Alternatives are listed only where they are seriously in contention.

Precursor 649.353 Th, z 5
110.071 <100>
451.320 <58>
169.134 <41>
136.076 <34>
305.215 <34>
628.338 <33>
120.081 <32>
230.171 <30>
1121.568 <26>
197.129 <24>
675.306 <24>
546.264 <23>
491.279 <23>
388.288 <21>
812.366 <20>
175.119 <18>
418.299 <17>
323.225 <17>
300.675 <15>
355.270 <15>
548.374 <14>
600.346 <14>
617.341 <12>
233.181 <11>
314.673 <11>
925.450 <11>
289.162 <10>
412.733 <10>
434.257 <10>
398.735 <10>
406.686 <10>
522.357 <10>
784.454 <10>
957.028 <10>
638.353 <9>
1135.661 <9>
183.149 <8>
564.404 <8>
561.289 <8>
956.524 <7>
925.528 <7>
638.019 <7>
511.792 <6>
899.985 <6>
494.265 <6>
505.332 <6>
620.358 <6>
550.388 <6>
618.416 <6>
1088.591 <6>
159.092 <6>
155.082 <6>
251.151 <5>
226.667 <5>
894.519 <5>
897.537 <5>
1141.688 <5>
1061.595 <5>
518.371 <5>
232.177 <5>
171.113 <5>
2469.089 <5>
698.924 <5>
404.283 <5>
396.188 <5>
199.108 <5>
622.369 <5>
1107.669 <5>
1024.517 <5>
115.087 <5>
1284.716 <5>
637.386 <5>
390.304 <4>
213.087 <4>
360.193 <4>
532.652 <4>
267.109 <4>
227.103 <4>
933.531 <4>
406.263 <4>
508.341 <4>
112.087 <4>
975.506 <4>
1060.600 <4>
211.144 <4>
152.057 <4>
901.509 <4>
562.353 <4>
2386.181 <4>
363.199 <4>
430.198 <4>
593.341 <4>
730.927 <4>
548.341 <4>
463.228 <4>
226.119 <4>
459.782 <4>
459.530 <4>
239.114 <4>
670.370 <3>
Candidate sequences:
* [TMTpro]-EGHPVYPQLRPGYIPIPVLHEGAENR - 0.99
Molecular formula: C142[13C]7H229N39[15N]2O40 | Matched intensity: 55% | Backbone bonds with an ion: 17 of 25 | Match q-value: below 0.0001 | Species: Homo sapiens | Measured neutral mass: 3241.729 Da | Order not fixed by the main ion series: P7-Y13, G22-E24
Fragment annotation: [(110.07, "imm. H"), (112.09, "imm. R-NH3"), (136.08, "imm. Y"), (155.08, "internal PG"), (169.13, "internal PV-CO"), (175.12, "y1"), (183.15, "internal IP-CO"), (197.13, "internal PV"), (211.14, "internal IP"), (226.12, "internal PQ"), (239.11, "internal HE-CO"), (251.15, "internal LH"), (267.11, "internal HE"), (289.16, "y2"), (305.22, "whole tag"), (314.67, "b3(2+)"), (360.19, "internal PVY"), (363.20, "b4(2+)"), (406.26, "a1"), (406.69, "y7(2+)"), (412.73, "b5(2+)"), (434.26, "b1"), (463.23, "y8(2+)"), (491.28, "b2"), (494.27, "b6(2+)"), (546.26, "y5"), (561.29, "y10(2+)"), (600.35, "a3"), (628.34, "b3"), (638.02, "b14(3+)"), (638.35, "b14(3+) 13C"), (670.37, "b15(3+)"), (675.31, "y6"), (812.37, "y7"), (899.99, "b13(2+)"), (925.45, "y8"), (956.52, "b14(2+)"), (957.03, "b14(2+) 13C"), (1024.52, "y9"), (1061.60, "b16(2+)"), (1121.57, "y10"), (1284.72, "b20(2+)")]

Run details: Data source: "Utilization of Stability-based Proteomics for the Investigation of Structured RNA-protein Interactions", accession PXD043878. Species of origin: Homo sapiens. Sample conditions: strain: LNCaP; material: nuclear lysate. The peptides come from proteins digested with trypsin. Fragmentation by HCD; spectra measured on Orbitrap Exploris 480.